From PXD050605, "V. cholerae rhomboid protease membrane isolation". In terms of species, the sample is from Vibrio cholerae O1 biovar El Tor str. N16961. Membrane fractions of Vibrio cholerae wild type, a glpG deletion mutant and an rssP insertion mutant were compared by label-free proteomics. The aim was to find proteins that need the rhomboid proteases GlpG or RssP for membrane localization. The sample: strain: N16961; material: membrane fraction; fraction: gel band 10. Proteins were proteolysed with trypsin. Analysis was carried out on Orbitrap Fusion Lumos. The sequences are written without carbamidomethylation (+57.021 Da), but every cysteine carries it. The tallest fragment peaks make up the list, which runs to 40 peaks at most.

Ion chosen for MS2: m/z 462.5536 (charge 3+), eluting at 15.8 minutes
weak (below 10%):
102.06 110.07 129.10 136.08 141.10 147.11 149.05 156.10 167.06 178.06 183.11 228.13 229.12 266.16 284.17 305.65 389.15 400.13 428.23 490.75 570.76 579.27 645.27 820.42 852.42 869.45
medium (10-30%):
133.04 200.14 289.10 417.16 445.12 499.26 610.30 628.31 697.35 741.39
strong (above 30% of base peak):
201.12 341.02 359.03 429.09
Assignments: E immonium 102.06 | H immonium 110.07 | y1-H2O 129.10 | C(cam) immonium 133.04 | y1 147.11 | a2 201.12 | b2 229.12 | y2-H2O 266.16 | y2 284.17 | y6-H2O^2 305.65 | b3 389.15 | internal CQQ 417.16 | y4 428.23 | y9-NH3^2 490.75 | y5 499.26 | y10-NH3^2 570.76 | y10^2 579.27 | y6-H2O 610.30 | y6 628.31 | b5 645.27 | y7 741.39 | y8-NH3 852.42 | y8 869.45
Proposed peptides:
1. DICQQIEAGSHK	0.99
Modifications: only the fixed ones | Elemental formula: C56H92N18O21S | Theoretical neutral mass: 1384.6405 Da | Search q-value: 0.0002 | Protein: Phospho-2-dehydro-3-deoxyheptonate aldolase (VC_1507, Q9KRX6) | Location: 327-338 | Taxon: Vibrio cholerae | Neutral mass: 1384.639 Da